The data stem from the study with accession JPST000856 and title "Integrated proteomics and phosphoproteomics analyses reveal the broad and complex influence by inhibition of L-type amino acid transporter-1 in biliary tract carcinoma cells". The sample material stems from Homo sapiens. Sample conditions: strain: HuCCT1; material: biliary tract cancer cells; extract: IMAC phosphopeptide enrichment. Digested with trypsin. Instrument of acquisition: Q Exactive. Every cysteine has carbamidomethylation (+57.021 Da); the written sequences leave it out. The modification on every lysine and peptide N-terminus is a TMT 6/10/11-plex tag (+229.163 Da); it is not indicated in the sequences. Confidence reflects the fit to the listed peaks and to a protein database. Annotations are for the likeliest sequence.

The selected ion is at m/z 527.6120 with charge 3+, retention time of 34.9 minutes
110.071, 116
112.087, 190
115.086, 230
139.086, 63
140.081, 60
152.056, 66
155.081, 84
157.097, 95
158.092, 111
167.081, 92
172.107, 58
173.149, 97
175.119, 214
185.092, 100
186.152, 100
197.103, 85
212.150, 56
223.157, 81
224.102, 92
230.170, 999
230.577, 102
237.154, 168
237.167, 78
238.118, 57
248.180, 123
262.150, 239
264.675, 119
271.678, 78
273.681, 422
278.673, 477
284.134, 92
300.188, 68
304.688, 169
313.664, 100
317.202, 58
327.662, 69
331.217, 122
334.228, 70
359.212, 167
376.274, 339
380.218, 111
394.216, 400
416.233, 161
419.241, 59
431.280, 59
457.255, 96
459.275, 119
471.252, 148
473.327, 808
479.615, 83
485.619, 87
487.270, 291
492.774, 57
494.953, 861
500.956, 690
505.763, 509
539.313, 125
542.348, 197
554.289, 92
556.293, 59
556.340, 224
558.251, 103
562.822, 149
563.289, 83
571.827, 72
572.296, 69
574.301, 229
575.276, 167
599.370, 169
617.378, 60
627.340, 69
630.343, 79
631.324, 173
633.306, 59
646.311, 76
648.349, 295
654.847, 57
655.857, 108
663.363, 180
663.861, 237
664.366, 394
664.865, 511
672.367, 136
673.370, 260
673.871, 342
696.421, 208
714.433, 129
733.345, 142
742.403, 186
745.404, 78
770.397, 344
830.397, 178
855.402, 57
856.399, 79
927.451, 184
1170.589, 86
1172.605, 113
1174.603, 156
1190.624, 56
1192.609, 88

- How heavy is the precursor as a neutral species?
  It comes to 1579.814 Da, via (m/z − 1.00728) × 3.

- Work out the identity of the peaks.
  y1 = 376.274, y2 = 473.327, y2^2+ = 237.167, b1 = 359.212, b2 = 416.233, b3 = 487.270, b4 = 574.301, b5 = 631.324, b6^2+ = 394.216, b8^2+ = 471.252, y3-H3PO4 = 542.348, y3-H3PO4^2+ = 271.678, y4-H3PO4 = 599.370, y4-H3PO4^2+ = 300.188, y5-H3PO4 = 696.421, y10-H3PO4^2+ = 562.822, b4-H2O = 556.293, b6-NH3 = 770.397, b9-H3PO4^2+ = 505.763, b10-H3PO4^2+ = 554.289, a1 = 331.217, a3 = 459.275, prec-H3PO4^3+ = 494.953, R-NH3 immonium = 112.087, intact tag = 230.170

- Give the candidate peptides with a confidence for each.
  EGASGRPGS[Phospho]PK (prob. 0.99)